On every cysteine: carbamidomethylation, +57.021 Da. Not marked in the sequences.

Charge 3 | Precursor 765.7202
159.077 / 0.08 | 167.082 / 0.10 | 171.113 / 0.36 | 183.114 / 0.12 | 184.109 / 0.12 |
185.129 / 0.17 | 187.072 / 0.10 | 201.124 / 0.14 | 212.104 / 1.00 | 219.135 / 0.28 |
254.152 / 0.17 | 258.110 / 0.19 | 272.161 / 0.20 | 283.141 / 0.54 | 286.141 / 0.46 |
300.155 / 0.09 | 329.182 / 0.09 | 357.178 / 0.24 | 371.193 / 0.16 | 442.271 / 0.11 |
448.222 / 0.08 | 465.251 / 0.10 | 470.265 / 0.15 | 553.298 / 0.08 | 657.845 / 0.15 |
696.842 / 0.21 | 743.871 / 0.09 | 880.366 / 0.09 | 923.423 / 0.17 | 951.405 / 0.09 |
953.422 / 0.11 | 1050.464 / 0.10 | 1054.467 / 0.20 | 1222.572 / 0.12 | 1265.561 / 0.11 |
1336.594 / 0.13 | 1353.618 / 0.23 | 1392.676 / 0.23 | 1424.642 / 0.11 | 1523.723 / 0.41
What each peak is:
219.14 y2
171.11 b2
286.14 b3
357.18 b4
470.27 b5
1392.68 b14
696.84 b14++
1523.72 b15
201.12 y2-H2O
272.16 y3-H2O
553.30 b6-H2O
329.18 a4
442.27 a5
258.11 internal ADA
283.14 internal PNA
300.16 internal DAL
371.19 internal ADAL
Assignment: VADALTNAVAHVDDMPNALSALS
Conf.: good
Other candidates: none
PTMs: none
Elemental formula: C97H159N27O35S
Precursor error: +7.6 ppm
Bonds covered: 7 of 22
Peptide ends: one end was not made by the enzyme
Residues the ladder does not order: V1-A2, T6-D14, P16-A21, L22-S23

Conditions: The proteins underwent trypsin digestion. Recorded with HCD fragmentation (instrument: Q Exactive HF).